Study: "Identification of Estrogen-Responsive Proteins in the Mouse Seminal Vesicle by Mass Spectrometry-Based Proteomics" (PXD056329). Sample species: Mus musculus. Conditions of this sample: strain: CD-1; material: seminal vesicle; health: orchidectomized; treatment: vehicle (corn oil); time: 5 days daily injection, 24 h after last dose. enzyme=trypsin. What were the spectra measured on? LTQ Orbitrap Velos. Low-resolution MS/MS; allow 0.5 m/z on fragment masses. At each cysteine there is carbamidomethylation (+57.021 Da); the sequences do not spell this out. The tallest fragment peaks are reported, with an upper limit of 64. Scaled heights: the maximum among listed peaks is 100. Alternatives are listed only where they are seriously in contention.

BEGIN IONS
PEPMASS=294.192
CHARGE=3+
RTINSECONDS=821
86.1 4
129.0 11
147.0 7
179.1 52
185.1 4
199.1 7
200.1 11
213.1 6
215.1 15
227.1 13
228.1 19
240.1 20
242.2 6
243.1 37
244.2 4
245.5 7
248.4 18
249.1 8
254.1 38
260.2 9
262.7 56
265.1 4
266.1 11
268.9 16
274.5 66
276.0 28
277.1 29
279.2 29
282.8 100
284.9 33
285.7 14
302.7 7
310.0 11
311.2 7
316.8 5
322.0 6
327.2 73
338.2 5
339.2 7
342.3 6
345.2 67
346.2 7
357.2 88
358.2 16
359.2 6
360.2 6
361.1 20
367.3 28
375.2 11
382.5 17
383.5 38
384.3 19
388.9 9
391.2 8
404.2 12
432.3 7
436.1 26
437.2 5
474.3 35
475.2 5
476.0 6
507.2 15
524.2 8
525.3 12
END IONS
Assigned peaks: y(1) +K at 147.0 | y(2) +I at 260.2 | y(3) +P at 357.2 | y(5) +PA at 525.3 | y(6)^2 +K at 327.2 | b(2) +NL at 228.1 | b(4)^2 +KP at 227.1 | b(5) +A at 524.2 | b(5)^2 at 262.7 | y(2)-H2O at 242.2 | a(2) at 200.1 | b(3)^2 or y(3)^2 at 179.1 | Imm-L/I at 86.1 | y(3) 13C at 358.2
Suggested sequence: NLKPAPIK (very high)
Mods: none
Theoretical neutral mass: 879.5542 Da
Backbone bonds with an ion: 6 of 7
Species: Mus musculus
Precursor neutral mass: 879.554 Da